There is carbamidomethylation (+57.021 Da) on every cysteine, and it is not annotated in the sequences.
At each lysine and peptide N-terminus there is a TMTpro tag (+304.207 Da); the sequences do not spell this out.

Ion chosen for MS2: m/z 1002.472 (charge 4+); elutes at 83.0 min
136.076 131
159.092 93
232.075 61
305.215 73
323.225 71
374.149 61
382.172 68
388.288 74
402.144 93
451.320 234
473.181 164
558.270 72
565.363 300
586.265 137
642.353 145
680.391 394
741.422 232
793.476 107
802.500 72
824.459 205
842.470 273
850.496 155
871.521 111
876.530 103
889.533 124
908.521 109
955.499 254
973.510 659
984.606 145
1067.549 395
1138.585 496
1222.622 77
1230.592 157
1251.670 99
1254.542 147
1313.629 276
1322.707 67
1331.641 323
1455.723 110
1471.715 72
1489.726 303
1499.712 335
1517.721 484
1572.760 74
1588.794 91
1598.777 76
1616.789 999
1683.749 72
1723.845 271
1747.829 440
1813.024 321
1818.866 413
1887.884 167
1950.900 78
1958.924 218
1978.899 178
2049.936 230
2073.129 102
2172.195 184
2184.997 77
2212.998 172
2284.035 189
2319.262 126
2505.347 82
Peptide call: EHAVTMPCTWVMACAYAPSGCAIACGGLDNK
Chance of being right: 98%
PTMs: only the fixed ones | Chemical formula: C158[13C]14H270N42[15N]4O51S6 | Calculated mass: 4005.8623 Da | Share of listed intensity explained: 78% | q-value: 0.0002 | Protein: Guanine nucleotide-binding protein subunit beta-5 (Gnb5, P62882) | Residues: 98-128 | Species: Rattus norvegicus
Matched peaks:
136.076 131 imm(Y)
159.092 93 imm(W)
232.075 61 internal AC
305.215 73 intact tag
323.225 71 ?
374.149 61 ?
382.172 68 ?
388.288 74 ?
402.144 93 internal PSGC
451.320 234 y1
473.181 164 internal PSGCA
558.270 72 ?
565.363 300 y2
586.265 137 internal PSGCAI
642.353 145 b3
680.391 394 y3
741.422 232 b4
793.476 107 y4
802.500 72 ?
824.459 205 b5-H2O
842.470 273 b5
850.496 155 y5
871.521 111 ?
876.530 103 ?
889.533 124 ?
908.521 109 ?
955.499 254 b6-H2O
973.510 659 b6
984.606 145 ?
1067.549 395 y7
1138.585 496 y8
1222.622 77 ?
1230.592 157 b8
1251.670 99 y9
1254.542 147 ?
1313.629 276 b9-H2O
1322.707 67 y10
1331.641 323 b9
1455.723 110 ?
1471.715 72 ?
1489.726 303 a10
1499.712 335 b10-H2O
1517.721 484 b10
1572.760 74 ?
1588.794 91 a11
1598.777 76 b11-H2O
1616.789 999 b11
1683.749 72 ?
1723.845 271 y14
1747.829 440 b12
1813.024 321 ?
1818.866 413 b13
1887.884 167 ?
1950.900 78 a14
1958.924 218 ?
1978.899 178 b14
2049.936 230 b15
2073.129 102 ?
2172.195 184 ?
2184.997 77 a16
2212.998 172 b16
2284.035 189 b17
2319.262 126 ?
2505.347 82 ?

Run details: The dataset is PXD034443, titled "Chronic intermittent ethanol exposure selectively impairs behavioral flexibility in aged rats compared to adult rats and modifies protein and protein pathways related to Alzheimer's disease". The origin of the sample is Rattus norvegicus. Sample conditions: material: hippocampus; time: aged (70 weeks old at start); tmt mix: ethanol gavage and water gavage rats; fraction: 7. The peptides result from digestion with trypsin. The experiment used Q Exactive HF as its mass spectrometer.